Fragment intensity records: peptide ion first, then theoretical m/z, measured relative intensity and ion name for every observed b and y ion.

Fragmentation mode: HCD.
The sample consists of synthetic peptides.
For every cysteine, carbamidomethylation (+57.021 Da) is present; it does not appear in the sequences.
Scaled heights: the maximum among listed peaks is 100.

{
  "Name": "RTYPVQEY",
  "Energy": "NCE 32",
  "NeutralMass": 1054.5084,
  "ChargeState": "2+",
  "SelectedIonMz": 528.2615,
  "m_z": [182.081,258.156,259.640,309.174,311.124,373.203,421.219,437.725,439.182,518.272,617.341,635.304,745.399,874.442],
  "abundance": [54,4,26,5,5,5,56,3,2,4,100,2,81,42],
  "ann": ["y1","b2","b4²⁺","b5²⁺","y2","b6²⁺","b3","b7²⁺","y3","b4","b5","y5","b6","b7"]
}

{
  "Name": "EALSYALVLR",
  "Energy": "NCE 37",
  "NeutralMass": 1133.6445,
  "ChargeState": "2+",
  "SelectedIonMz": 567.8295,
  "m_z": [175.119,201.087,288.203,314.171,387.271,500.355,571.393,734.456,821.488,934.572,1005.609],
  "abundance": [23,40,11,3,17,31,69,57,100,31,3],
  "ann": ["y1","b2","y2","b3","y3","y4","y5","y6","y7","y8","y9"]
}

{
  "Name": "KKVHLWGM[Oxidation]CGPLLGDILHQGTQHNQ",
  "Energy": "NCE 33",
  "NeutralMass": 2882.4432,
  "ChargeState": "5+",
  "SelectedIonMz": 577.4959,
  "m_z": [129.102,147.076,257.197,261.119,303.708,332.853,386.197,396.748,398.178,405.204,425.258,437.555,475.215,487.580,493.325,498.776,525.274,526.237,531.757,557.625,578.791,588.299,606.409,607.302,627.284,645.813,655.828,674.324,684.306,712.370,730.866,768.913,787.408,792.488,812.365,835.934,949.423,1062.508],
  "abundance": [14,12,2,16,1,9,4,1,18,10,19,3,19,2,3,29,1,3,10,5,6,13,4,100,3,12,16,85,16,42,47,1,11,2,6,12,13,4],
  "ann": ["b2²⁺","y1","b2","y2","b5²⁺","b8³⁺","b9³⁺","b6²⁺","y3","b10³⁺","b7²⁺","b11³⁺","y8²⁺","y13³⁺","b4","b8²⁺","y14³⁺","y4","y9²⁺","y15³⁺","b9²⁺","y10²⁺","b5","b10²⁺","y5","y11²⁺","b11²⁺","y12²⁺","y6","b12²⁺","y13²⁺","b13²⁺","y14²⁺","b6","y7","y15²⁺","y8","y9"]
}

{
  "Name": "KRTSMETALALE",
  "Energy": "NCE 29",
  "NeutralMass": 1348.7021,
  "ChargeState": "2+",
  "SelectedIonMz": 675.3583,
  "m_z": [148.060,261.145,285.203,332.182,386.251,417.711,445.266,453.229,509.771,545.290,601.832,604.324,733.366,834.414,905.451,1018.535,1089.572,1202.656,1221.614],
  "abundance": [64,74,2,8,2,4,3,42,68,100,39,4,10,7,23,29,66,7,2],
  "ann": ["y1","y2","b2","y3","b3","b7²⁺","y4","b8²⁺","b9²⁺","b10²⁺","b11²⁺","b5","b6","b7","b8","b9","b10","b11","y11"]
}

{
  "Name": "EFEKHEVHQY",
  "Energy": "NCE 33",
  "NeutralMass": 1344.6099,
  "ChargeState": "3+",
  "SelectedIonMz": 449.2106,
  "m_z": [182.081,277.118,310.140,336.161,406.688,447.199,470.735,518.746,535.257,546.267,582.775,608.791,675.310,812.369],
  "abundance": [100,9,19,4,23,32,12,42,12,16,35,7,16,16],
  "ann": ["y1","b2","y2","b5²⁺","y6²⁺","y3","y7²⁺","b8²⁺","y8²⁺","y4","b9²⁺","y9²⁺","y5","y6"]
}

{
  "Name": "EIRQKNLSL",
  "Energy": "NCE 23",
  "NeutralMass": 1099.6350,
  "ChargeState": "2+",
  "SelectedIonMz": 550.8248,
  "m_z": [132.102,219.134,243.134,332.218,385.219,399.235,429.761,441.761,446.261,485.277,486.303,527.294,574.356,655.389,702.414,769.432,858.516,882.516],
  "abundance": [3,26,6,9,10,8,7,81,6,100,92,5,4,25,3,15,4,15],
  "ann": ["y1","y2","b2","y3","b6²⁺","b3","y7²⁺","b7²⁺","y4","b8²⁺","y8²⁺","b4","y5","b5","y6","b6","y7","b7"]
}

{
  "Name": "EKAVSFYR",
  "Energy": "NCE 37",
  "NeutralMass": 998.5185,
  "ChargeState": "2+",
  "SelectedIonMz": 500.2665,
  "m_z": [175.119,258.145,329.182,338.182,428.250,435.745,485.251,572.283,671.351,742.388,870.483],
  "abundance": [21,11,12,6,1,3,11,68,48,100,1],
  "ann": ["y1","b2","b3","y2","b4","y7²⁺","y3","y4","y5","y6","y7"]
}

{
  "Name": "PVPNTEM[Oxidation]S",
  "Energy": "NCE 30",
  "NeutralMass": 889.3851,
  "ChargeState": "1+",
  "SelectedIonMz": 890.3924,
  "m_z": [197.128,253.085,382.128,408.224,483.176,509.272,597.218,638.314,694.271,785.350,793.340],
  "abundance": [4,7,3,2,7,2,2,3,100,2,3],
  "ann": ["b2","y2","y3","b4","y4","b5","y5","b6","y6","b7","y7"]
}

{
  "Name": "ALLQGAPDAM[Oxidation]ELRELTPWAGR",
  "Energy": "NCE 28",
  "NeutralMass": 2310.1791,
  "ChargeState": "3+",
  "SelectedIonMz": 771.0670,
  "m_z": [185.128,293.658,298.213,426.271,483.293,543.296,554.330,586.310,599.838,687.357,737.877,773.396,830.909,879.436,911.972,914.954,943.465,1007.494,1064.036],
  "abundance": [26,2,10,6,2,1,4,5,3,2,2,12,1,83,21,17,100,33,13],
  "ann": ["b2","y5²⁺","b3","b4","b5","y9²⁺","b6","y5","y10²⁺","y6","y12²⁺","y13²⁺","y14²⁺","y15²⁺","b17²⁺","y16²⁺","y17²⁺","y18²⁺","y19²⁺"]
}